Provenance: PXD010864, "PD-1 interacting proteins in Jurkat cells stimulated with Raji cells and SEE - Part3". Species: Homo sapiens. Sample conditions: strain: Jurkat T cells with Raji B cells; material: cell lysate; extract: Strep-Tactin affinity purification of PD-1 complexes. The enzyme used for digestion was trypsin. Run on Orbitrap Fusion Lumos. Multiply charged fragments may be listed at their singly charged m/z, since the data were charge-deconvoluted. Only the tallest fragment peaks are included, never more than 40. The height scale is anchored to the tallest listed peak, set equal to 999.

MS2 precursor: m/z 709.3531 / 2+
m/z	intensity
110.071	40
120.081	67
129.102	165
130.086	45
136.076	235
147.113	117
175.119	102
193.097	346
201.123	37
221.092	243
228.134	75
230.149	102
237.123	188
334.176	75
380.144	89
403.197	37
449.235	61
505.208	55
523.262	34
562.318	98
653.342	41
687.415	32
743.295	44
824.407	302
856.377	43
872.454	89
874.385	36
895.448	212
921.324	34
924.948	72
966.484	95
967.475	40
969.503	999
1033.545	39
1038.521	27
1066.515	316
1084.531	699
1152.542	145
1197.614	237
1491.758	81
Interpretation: GYIS[Formyl]PYFINTSK
Posterior probability: 0.90
Runners-up: none
Elemental formula: C67H96N14O20
Mass error: -0.6 ppm
Share of listed intensity explained: 67%
Cleavages seen: 7 of 11
Protein's organism: Homo sapiens
Observed mass: 1416.692 Da
Residues the ladder does not order: G1-Y2, Y6-F7, N9-S11
Ion assignments: 147.11: y1+ | 449.24: y4+ | 562.32: y5+ | 872.45: y7+ | 969.50: y8+ | 1084.53: y9+ | 1197.61: y10+ | 221.09: b2+ | 334.18: b3+ | 129.10: y1-H2O+ | 130.09: y1-NH3+ | 1066.52: y9-H2O+ | 193.10: a2+ | 228.13: int(IN) | 120.08: imm. F | 136.08: imm. Y